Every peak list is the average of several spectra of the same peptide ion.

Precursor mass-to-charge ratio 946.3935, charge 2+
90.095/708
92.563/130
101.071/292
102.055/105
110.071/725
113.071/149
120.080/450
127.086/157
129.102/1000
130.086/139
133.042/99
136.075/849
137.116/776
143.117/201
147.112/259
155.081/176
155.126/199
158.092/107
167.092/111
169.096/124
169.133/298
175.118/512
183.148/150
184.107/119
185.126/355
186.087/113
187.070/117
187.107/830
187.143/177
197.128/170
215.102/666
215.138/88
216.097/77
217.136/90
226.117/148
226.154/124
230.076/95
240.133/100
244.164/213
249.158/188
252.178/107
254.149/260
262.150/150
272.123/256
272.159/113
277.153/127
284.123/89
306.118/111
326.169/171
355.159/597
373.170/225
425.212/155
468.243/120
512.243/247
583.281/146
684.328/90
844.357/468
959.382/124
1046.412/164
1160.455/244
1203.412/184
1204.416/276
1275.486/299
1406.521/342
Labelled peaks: 133.042 = imm. C(cam) | 136.075 = imm. Y | 158.092 = y1-NH3 | 175.118 = y1 | 187.107 = a2 | 187.143 = internal TI-CO | 197.128 = internal TI-H2O | 215.102 = b2 | 215.138 = internal TI | 230.076 = internal DN | 254.149 = internal GTI-H2O | 262.150 = y2 | 272.123 = b3 | 272.159 = internal GTI | 355.159 = b4-H2O | 373.170 = b4 | 425.212 = y3 | 468.243 = b5-H2O | 512.243 = y4 | 583.281 = y5 | 684.328 = y6 | 844.357 = y7 | 959.382 = y8 | 1046.412 = y9 | 1160.455 = y10 | 1275.486 = y11 | 1406.521 = y12
Candidate sequences:
  DVGTIMDNSDC(+57.02)TASYSR [99%]
Mods: carbamidomethylation on C11 | Molecular formula: C74H118N22O32S2 | Calculated monoisotopic mass: 1890.7724 Da | Explained intensity: 46% | Bonds covered: 15 of 16 | Protein: UPF0381 protein YfcZ (yfcZ, P0AD33) | Residues: 16-32 | Stretches of unproven order: D1-V2

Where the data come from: Sampled organism(s): Escherichia coli. Fragmentation: HCD.